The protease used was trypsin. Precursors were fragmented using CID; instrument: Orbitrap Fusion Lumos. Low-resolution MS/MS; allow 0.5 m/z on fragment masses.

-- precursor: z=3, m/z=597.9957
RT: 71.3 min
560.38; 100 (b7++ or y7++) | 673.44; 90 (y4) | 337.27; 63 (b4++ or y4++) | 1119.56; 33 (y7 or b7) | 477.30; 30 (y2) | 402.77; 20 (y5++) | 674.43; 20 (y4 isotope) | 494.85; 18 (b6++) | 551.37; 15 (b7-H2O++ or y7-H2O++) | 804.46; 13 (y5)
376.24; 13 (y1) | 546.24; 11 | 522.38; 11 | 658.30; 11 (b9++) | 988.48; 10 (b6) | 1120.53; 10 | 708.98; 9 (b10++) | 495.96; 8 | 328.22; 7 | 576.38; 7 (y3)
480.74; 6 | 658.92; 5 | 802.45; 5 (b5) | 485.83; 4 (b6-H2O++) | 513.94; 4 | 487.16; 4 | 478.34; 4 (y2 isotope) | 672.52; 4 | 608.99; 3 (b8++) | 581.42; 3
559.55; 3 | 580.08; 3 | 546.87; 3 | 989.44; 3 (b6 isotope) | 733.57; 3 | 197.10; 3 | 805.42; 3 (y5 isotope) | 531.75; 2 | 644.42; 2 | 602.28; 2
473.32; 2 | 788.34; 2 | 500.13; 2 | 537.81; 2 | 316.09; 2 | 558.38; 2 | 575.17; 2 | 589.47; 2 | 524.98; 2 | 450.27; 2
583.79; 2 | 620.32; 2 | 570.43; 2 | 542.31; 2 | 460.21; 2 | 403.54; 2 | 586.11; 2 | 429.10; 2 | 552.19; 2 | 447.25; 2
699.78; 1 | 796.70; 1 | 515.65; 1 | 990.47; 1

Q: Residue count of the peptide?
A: Peptide length = 11 residues.

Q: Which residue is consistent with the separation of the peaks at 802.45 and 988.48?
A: That is a gap of 186.03, so it matches tryptophan (W) (residue mass 186.08).

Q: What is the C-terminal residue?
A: K, lysine.

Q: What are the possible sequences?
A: AEDK[+229.1629]EWMPVTK[+229.1629] (high)